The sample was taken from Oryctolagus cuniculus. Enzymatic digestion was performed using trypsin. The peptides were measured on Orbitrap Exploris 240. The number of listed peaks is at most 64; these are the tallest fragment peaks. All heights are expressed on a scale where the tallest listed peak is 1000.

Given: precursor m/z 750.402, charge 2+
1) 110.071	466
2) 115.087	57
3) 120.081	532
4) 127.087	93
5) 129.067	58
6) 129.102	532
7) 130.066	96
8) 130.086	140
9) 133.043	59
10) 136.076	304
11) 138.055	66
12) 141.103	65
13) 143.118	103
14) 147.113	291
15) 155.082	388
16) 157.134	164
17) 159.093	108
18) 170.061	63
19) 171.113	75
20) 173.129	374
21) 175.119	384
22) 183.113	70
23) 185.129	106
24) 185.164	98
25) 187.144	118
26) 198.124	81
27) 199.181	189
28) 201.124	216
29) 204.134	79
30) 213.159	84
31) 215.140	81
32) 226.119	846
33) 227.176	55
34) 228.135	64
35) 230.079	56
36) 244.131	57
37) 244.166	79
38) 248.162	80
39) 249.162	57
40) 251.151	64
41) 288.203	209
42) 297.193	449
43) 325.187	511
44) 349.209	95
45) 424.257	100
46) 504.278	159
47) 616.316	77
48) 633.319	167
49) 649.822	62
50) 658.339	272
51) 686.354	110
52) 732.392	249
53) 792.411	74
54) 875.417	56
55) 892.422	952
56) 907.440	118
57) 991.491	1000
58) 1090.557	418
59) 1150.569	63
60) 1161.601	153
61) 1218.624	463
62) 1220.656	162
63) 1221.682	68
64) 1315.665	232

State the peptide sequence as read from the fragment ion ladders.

The precursor, m/z 750.402 with charge state 2+, has neutral mass 1498.789 Da.

y ladder, read from the C-terminal end, beginning with water plus a proton (19.018):
y1 175.119: +156.101 = R
y2 288.203: +113.084 = L/I
y4 504.278: +216.075 = a gap that may be D + T, or E + S (this step gives no order)
y5 633.319: +129.041 = E
y6 732.392: +99.073 = V
y7 892.422: +160.030 = C(+57.02)
y8 991.491: +99.069 = V
y9 1090.557: +99.066 = V
y10 1161.601: +71.044 = A
y11 1218.624: +57.023 = G
y12 1315.665: +97.041 = P
Remaining mass between the last y ion and MH+: 184.13 = a gap that may be A + L/I (this step gives no order)

From these steps alone: [184.13]PGAVVC[+57.0215]VE[216.075]LR. L is written for L/I.

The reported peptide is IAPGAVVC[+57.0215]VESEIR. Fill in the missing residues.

Gap 184.13 -> IA (184.121)
Gap 216.075 -> SE (216.075)
Whole peptide: calculated 1498.781 Da, measured 1498.789.

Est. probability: 99%
Assignments:
* 175.12 = y1
* 288.20 = y2
* 504.28 = y4
* 633.32 = y5
* 732.39 = y6
* 892.42 = y7
* 991.49 = y8
* 1090.56 = y9
* 1161.60 = y10
* 1218.62 = y11
* 1315.67 = y12
* 658.34 = y12 2+
* 185.13 = b2
* 649.82 = y12-NH3 2+
* 157.13 = a2
* 226.12 = internal-APG
* 228.14 = internal-GAV
* 325.19 = internal-PGAV
* 424.26 = internal-PGAVV
* 133.04 = imm. C(cam)